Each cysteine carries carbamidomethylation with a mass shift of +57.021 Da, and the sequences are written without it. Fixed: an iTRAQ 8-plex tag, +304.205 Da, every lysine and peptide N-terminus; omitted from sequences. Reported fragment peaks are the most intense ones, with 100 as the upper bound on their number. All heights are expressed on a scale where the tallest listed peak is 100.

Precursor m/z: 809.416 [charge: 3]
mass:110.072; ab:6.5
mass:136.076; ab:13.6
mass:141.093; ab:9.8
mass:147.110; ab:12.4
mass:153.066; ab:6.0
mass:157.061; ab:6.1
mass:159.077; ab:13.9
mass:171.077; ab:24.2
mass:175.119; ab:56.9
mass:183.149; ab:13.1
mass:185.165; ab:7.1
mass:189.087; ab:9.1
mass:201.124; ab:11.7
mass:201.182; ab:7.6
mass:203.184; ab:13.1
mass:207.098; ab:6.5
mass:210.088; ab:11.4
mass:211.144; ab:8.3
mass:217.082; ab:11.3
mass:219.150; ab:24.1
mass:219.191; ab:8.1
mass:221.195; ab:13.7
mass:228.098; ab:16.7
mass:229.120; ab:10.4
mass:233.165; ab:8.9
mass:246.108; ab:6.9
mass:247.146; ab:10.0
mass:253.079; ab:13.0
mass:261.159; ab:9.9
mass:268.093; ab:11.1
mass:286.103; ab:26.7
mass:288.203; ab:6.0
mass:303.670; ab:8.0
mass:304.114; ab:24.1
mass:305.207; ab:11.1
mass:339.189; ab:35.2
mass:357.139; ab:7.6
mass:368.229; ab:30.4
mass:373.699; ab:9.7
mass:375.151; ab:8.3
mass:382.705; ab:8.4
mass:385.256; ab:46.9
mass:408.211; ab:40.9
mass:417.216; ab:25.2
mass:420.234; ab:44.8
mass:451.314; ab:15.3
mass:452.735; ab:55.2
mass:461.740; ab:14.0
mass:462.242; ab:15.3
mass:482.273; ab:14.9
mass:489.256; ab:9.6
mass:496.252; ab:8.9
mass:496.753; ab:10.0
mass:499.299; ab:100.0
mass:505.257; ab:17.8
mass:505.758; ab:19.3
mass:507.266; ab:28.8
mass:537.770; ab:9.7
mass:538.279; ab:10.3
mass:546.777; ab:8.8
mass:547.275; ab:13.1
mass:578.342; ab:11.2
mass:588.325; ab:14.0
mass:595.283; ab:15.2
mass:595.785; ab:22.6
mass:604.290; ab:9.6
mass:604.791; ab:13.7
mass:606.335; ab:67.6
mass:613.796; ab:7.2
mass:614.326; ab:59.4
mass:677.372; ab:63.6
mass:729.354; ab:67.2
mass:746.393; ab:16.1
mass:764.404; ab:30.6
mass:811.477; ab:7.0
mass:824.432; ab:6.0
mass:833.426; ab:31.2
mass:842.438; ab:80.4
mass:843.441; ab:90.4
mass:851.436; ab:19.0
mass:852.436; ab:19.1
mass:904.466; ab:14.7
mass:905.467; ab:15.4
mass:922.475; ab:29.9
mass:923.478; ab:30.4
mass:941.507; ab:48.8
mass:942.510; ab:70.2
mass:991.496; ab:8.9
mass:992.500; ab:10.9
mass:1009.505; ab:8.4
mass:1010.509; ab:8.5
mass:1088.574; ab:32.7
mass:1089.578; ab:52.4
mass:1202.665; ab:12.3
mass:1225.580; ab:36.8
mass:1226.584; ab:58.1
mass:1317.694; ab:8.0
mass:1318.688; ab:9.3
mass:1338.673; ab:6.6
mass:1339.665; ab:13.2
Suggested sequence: DSVASSASTDLFVLDDNPIR
Confidence: 0.99
Explained intensity: 61%
Bonds covered: 18 of 19
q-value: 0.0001
Protein match: Leucine rich repeat only protein 3 (A0A2R3SJZ5)
Protein positions: 290-309
Neutral mass: 2425.226 Da
Termini: one end was not made by the enzyme
Stretches of unproven order: T9-D10
Matched peaks: y1 = 175.119; y2 = 288.203; y3 = 385.256; y4 = 499.299; y5 = 614.326; y6 = 729.354; y7 = 842.438; y8 = 941.507; y9 = 1088.574; b1 = 420.234; b2 = 507.266; b3 = 606.335; b4 = 677.372; b5 = 764.404; b6 = 851.436; b7 = 922.475; b8 = 1009.505; b10 = 1225.580; b11 = 1338.673; y3-NH3 = 368.229; y4-NH3 = 482.273; y7-H2O = 824.432; y8-H2O = 923.478; y8-H2O 2+ = 462.242; b2-H2O = 489.256; b3-H2O = 588.325; b5-H2O = 746.393; b6-H2O = 833.426; b7-H2O = 904.466; b8-H2O = 991.496; a3 = 578.342; AS internal = 159.077; ST-H2O internal = 171.077; PI-CO internal = 183.149; ST internal = 189.087; DL-CO internal = 201.124; PI internal = 211.144; TD internal = 217.082; FV-CO internal = 219.150; ASS-H2O internal = 228.098; DL internal = 229.120; LF-CO internal = 233.165; ASS internal = 246.108; FV internal = 247.146; LF internal = 261.159; STD-H2O internal = 286.103; STD internal = 304.114; ASTD internal = 375.151; b6 iso1 = 852.436; b7-H2O iso1 = 905.467; b8-H2O iso1 = 992.500; b8 iso1 = 1010.509

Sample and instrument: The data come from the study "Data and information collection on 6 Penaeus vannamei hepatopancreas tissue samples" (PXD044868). The sample derives from Penaeus vannamei. Sample conditions: material: hepatopancreas; treatment: white spot syndrome virus infection; time: 12 h post infection. The digestion used trypsin. Acquisition instrument: Q Exactive HF.